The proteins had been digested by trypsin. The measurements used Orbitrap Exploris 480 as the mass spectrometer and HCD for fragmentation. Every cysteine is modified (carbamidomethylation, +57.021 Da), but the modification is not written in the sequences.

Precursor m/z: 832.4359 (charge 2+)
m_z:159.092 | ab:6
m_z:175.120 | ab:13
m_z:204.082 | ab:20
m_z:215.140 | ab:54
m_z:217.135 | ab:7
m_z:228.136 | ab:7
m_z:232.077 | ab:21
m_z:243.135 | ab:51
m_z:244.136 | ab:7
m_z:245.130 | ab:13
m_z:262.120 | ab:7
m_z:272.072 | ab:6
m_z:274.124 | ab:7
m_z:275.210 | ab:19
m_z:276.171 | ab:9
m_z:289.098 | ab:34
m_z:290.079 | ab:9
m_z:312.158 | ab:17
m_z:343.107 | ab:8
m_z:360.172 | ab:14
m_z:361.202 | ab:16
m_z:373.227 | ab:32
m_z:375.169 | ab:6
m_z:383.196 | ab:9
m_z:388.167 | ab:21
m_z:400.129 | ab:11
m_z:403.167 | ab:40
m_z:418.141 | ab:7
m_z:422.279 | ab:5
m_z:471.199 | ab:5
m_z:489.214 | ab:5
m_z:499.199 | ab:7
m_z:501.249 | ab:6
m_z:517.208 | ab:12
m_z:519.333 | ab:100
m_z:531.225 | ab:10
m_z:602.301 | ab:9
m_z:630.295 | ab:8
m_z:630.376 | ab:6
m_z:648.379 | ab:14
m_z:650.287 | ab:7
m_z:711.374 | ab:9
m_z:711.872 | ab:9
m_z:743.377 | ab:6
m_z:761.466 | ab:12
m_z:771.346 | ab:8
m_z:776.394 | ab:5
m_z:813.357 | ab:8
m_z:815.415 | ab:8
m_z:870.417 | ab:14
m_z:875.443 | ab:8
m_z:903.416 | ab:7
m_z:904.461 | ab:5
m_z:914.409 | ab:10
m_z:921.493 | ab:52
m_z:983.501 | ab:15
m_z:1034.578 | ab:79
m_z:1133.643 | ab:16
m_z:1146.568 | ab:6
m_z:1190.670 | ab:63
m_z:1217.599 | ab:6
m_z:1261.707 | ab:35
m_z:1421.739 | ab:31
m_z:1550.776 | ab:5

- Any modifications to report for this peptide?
  No, none.

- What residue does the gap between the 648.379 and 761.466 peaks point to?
  The peaks are 113.087 apart, matching leucine or isoleucine (L/I) with residue mass 113.084.

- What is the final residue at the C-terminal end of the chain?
  K, that is, lysine.

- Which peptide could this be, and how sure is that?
  IECAGVICLEPFKK (confidence 99%)

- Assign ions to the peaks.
  204.082 -> internal-CA-CO, 215.140 -> a2, 217.135 -> internal-PF-CO, 228.136 -> internal-AGV, 232.077 -> internal-CA, 243.135 -> b2, 245.130 -> internal-PF, 274.124 -> internal-IC, 275.210 -> y2, 276.171 -> internal-FK, 289.098 -> internal-CAG, 373.227 -> internal-PFK, 375.169 -> a3, 388.167 -> internal-CAGV, 403.167 -> b3, 418.141 -> internal-ECAG, 422.279 -> y3, 519.333 -> y4, 531.225 -> b5, 602.301 -> a6, 630.295 -> b6, 648.379 -> y5, 711.374 -> y12(2+), 711.872 -> y12(2+) 13C, 743.377 -> b7, 761.466 -> y6, 903.416 -> b8, 904.461 -> y7-NH3, 921.493 -> y7, 1034.578 -> y8, 1133.643 -> y9, 1190.670 -> y10, 1261.707 -> y11, 1421.739 -> y12, 1550.776 -> y13

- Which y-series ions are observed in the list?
  y2, y3, y4, y5, y6, y7, y8, y9, y10, y11, y12 and y13.